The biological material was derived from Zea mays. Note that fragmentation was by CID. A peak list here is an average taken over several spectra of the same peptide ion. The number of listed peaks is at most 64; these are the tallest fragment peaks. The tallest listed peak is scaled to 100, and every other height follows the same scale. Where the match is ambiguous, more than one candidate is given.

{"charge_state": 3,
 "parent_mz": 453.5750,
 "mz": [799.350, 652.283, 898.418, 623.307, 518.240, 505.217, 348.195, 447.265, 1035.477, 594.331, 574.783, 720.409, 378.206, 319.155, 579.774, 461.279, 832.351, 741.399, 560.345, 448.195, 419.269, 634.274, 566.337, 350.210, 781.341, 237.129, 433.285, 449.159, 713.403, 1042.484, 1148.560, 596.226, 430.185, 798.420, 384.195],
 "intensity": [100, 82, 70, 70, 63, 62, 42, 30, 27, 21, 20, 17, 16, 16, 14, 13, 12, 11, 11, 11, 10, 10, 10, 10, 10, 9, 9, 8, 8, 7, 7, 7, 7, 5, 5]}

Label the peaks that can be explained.
319.155  y3 +DGK
448.195  y4 +E
505.217  y5 +G
652.283  y6 +F
799.350  y7 +F
898.418  y8 +V
1035.477  y9 +H
518.240  y9^2+
1148.560  y10 +L
574.783  y10^2+
623.307  y11^2+ +P
461.279  b4
560.345  b5 +V
430.185  y4-H2O
634.274  y6-H2O
781.341  y7-H2O
433.285  a4
237.129  internal HV
348.195  internal PLH
350.210  internal LHV
384.195  internal HVF
447.265  internal PLHV
449.159  internal FGED
594.331  internal PLHVF
741.399  internal PLHVFF

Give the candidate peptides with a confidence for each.
IPLHVFFGEDGK
ID confidence: high